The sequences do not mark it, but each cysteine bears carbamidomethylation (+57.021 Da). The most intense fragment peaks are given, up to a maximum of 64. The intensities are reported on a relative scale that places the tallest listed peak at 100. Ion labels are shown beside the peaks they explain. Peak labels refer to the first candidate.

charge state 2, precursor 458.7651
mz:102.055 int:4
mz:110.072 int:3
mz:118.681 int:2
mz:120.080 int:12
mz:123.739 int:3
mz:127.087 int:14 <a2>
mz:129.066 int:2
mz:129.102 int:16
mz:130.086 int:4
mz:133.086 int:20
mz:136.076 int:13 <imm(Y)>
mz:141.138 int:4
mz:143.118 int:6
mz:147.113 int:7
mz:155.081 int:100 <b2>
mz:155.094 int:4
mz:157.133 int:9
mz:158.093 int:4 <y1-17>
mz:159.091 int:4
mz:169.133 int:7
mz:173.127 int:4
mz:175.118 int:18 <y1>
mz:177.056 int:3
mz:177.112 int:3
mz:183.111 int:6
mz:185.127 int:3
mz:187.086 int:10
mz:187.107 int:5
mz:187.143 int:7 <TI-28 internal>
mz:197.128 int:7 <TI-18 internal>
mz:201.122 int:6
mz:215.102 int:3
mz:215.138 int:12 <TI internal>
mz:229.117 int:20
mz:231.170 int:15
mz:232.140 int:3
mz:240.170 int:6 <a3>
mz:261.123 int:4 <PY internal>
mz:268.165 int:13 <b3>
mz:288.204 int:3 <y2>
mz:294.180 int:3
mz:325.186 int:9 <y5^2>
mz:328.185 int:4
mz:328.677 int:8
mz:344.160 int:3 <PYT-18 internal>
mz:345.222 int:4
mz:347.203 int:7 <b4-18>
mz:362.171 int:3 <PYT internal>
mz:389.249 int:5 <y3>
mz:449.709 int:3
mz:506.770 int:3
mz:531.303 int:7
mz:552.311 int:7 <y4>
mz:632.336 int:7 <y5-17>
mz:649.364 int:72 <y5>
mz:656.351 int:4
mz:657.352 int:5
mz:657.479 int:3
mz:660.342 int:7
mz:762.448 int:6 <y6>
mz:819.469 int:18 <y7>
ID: PGLPYTIR, high
Modifications: none
Chemical formula: C43H69N11O11
Matched intensity: 59%
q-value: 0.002
Taxon: Salmo salar
Order not shown by the fragments: none

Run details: Sample from Salmo salar. Naive Atlantic salmon were challenged with the amoeba Paramoeba perurans, the cause of amoebic gill disease, and gill and serum were sampled from unchallenged controls and at 2, 3, 4, 7, 9, 11 and 14 days post-inoculation (four fish per timepoint). Label-free proteomics compared each timepoint with naive controls to characterise the early host immune response. This deposit holds serum runs only. Experimental condition: material: blood serum. Digestion of the proteins employed trypsin. Acquired on Q Exactive with HCD.